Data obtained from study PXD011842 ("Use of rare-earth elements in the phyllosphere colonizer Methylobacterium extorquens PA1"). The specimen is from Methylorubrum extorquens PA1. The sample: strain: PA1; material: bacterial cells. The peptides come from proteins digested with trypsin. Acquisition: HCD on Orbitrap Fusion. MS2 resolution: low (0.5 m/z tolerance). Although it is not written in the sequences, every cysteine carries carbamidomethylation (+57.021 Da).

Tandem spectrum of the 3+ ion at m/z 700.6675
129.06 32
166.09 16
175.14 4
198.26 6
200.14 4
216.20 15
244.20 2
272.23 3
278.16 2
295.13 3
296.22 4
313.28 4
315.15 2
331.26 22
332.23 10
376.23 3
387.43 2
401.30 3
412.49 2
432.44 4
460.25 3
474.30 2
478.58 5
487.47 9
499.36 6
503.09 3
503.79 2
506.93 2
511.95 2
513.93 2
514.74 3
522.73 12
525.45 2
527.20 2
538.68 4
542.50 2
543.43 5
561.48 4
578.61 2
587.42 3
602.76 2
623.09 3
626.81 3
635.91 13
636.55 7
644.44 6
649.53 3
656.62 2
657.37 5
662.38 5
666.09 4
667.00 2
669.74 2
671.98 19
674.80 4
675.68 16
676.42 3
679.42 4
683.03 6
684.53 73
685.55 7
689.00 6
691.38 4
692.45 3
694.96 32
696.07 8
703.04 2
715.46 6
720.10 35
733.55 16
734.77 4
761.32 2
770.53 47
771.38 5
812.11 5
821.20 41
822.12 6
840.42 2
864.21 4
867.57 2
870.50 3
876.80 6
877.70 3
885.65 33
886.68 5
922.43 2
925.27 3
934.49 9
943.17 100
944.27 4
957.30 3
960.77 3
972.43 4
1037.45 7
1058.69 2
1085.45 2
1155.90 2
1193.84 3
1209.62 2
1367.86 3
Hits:
#1 SKDETTAPPEAPVSEDDRR | 99%
Modified residues: none
Elemental formula: C85H138N26O36
Calculated monoisotopic mass: 2098.9767 Da
Explained intensity: 63%
Precursor neutral mass: 2098.981 Da
Residues whose order the peaks leave open: D3-E4, P12-R18
Ions assigned:
mz,ion
166.09,b3(2+) or y2(2+)
175.14,y1
198.26,b2-H2O
216.20,b2
331.26,y2 or b3
460.25,b4
487.47,y8(2+)
522.73,y9(2+)
587.42,y10(2+)
635.91,y11(2+)
644.44,b6-H2O
671.98,y18(3+)
675.68,y12-H2O(2+)
684.53,y12(2+)
694.96,prec-H2O(3+)
715.46,b7-H2O
720.10,y13(2+)
733.55,b7
770.53,y14(2+) or b15(2+)
821.20,y15(2+)
885.65,y16(2+) or b17(2+)
943.17,y17(2+)
1367.86,y12